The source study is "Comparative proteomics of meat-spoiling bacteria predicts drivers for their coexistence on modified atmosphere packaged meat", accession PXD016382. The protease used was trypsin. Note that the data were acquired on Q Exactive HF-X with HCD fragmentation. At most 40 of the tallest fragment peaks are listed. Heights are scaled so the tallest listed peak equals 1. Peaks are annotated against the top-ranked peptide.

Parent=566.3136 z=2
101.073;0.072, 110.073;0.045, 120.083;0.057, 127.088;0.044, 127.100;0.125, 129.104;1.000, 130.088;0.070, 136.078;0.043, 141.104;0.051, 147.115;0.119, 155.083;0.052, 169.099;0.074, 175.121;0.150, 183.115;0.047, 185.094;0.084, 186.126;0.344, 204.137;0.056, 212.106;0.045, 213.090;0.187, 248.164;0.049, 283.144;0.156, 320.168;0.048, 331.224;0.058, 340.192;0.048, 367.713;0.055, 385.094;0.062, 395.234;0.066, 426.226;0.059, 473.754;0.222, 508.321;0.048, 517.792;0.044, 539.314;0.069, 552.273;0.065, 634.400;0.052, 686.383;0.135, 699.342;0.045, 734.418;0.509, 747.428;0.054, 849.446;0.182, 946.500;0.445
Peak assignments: 147.115 [y1] | 248.164 [y2] | 395.234 [y3] | 508.321 [y4] | 734.418 [y6] | 367.713 [y6^2+] | 849.446 [y7] | 946.500 [y8] | 473.754 [y8^2+] | 186.126 [b2] | 129.104 [y1-H2O] | 130.088 [y1-NH3] | 169.099 [b2-NH3] | 185.094 [PD-CO internal] | 213.090 [PD internal] | 340.192 [PEI internal] | 552.273 [PDPEI internal] | 699.342 [PDPEIF internal] | 120.083 [imm F]
Possible sequences:
  GKPDPEIFTK (very high)
Mods: none; Chemical formula: C52H82N12O16; Monoisotopic mass: 1130.5972 Da; Cleavages seen: 7 of 9; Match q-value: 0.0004; Residues whose order the peaks leave open: G1-K2, P5-E6